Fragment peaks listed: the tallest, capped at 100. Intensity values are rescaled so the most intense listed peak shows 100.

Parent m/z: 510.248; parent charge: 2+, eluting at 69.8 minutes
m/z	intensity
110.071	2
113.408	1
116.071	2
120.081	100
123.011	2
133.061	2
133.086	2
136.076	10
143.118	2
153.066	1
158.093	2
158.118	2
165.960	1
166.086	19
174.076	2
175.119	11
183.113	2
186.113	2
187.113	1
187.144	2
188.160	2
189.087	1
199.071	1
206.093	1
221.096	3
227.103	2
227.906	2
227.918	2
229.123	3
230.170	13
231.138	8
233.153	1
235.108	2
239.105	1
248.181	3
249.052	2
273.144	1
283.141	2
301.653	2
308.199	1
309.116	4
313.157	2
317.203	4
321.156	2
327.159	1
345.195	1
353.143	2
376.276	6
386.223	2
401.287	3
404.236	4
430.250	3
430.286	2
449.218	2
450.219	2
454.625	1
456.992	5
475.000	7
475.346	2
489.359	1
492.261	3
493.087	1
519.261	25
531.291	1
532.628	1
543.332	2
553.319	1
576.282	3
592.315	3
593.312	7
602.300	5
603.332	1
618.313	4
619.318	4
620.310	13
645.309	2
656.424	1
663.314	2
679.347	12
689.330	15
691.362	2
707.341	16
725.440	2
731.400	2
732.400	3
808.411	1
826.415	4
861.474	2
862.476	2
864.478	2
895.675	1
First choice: [+229.1629]-SSDTSFF
Match confidence: 0.98
Modifications: a TMT 6/10/11-plex tag on the N-terminus | Molecular formula: C43[13C]4H67N8[15N]O16 | Bond coverage: 6 of 6 | Protein match: Rab3 GTPase-activating protein catalytic subunit (RAB3GAP1, Q15042) | Protein positions: 975-981 | Neutral mass: 1018.481 Da | Termini: one end was not made by the enzyme
Marked peaks: 120.081 F immonium, 166.086 y1, 189.087 TS internal, 230.170 whole tag, 235.108 SF internal, 313.157 y2, 317.203 b1, 386.223 b2-H2O, 404.236 b2, 519.261 b3, 592.315 a4, 602.300 b4-H2O, 620.310 b4, 679.347 a5, 689.330 b5-H2O, 707.341 b5

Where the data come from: Organism of origin: Homo sapiens. Conditions of this sample: strain: HEK293; material: cell lysate; treatment: anti-myc co-immunoprecipitation (PMP22 bait); extract: anti-myc immunoprecipitate; method: TMT 6-plex, MudPIT LC-MS/MS. Protein cleavage by trypsin. For these spectra the fragmentation method was HCD.